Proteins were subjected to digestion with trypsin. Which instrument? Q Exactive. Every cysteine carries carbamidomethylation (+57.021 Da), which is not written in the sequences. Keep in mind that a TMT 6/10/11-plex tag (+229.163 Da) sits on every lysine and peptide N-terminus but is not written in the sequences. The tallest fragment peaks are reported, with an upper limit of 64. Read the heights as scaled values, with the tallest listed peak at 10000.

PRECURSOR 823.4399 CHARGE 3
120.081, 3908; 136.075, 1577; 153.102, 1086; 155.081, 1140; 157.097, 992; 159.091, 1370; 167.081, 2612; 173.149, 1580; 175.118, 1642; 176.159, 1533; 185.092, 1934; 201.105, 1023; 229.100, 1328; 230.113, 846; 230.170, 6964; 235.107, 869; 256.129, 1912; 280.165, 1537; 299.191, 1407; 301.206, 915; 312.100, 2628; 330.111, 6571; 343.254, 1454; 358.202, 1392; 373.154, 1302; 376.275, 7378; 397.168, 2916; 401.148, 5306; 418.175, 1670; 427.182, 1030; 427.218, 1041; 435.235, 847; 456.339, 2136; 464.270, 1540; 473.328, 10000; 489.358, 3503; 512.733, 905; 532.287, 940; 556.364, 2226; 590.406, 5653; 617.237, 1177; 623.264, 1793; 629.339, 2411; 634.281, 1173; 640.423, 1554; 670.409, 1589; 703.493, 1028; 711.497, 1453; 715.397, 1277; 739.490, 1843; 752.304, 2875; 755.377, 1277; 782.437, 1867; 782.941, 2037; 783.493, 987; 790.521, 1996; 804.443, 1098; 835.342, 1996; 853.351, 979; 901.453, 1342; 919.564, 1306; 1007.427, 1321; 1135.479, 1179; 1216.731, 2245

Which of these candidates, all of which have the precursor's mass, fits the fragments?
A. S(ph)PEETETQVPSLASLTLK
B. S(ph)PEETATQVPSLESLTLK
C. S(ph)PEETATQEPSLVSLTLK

B
The matched b and y ions number 9 for A, 11 for B and 9 for C.

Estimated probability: 99%
Assignments:
230.170	whole tag
376.275	y1+
397.168	b1+
427.218	PSLE internal
489.358	y2+
590.406	y3+
623.264	b3+
703.493	y4+
752.304	b4+
755.377	b5-H3PO4+
790.521	y5+
835.342	b5-H2O+
853.351	b5+
919.564	y6+
1007.427	b7-H2O+
1135.479	b8-H2O+
1216.731	y9+